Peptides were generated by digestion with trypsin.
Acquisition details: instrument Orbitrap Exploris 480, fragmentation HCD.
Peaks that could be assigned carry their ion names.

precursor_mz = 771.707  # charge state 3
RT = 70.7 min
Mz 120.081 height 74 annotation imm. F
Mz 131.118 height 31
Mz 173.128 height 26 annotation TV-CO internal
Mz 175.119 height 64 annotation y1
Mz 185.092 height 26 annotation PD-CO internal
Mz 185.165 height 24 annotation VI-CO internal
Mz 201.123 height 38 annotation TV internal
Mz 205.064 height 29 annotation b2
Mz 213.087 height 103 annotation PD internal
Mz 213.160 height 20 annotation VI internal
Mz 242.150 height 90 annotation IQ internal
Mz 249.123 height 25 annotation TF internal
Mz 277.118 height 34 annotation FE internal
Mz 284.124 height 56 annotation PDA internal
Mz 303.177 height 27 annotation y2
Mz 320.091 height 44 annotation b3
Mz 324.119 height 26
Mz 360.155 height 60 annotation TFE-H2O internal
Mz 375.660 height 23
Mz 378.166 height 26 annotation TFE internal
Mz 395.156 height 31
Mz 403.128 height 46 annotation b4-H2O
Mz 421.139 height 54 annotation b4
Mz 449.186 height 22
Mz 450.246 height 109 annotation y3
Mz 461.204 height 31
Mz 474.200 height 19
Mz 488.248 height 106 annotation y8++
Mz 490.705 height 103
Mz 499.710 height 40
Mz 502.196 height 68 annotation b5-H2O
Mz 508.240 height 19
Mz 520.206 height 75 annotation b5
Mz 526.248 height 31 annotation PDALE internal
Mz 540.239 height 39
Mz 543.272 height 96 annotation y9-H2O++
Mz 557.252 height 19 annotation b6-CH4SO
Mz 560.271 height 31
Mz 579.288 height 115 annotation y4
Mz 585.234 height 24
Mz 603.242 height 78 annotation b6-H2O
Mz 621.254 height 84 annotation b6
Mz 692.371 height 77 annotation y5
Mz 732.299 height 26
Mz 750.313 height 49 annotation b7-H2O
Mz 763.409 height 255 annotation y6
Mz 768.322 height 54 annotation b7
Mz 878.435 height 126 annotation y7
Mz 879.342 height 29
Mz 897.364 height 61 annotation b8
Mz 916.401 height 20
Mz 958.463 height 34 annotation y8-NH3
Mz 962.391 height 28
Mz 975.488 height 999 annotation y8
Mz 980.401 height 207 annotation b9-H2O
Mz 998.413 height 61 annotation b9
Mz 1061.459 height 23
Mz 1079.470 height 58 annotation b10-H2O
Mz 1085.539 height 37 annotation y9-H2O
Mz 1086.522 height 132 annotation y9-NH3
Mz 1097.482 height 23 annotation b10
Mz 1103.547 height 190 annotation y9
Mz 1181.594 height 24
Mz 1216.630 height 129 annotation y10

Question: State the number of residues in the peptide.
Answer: A total of 20 residues.

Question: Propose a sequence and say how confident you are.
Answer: M[Oxidation]GDTVTFETVIQPDALEFQR
Confidence: confident, 99%

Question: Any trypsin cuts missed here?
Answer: Missed cleavages: none.

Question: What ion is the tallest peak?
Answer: m/z 975.488 is y8: the last 8 residues (PDALEFQR), charge 1+.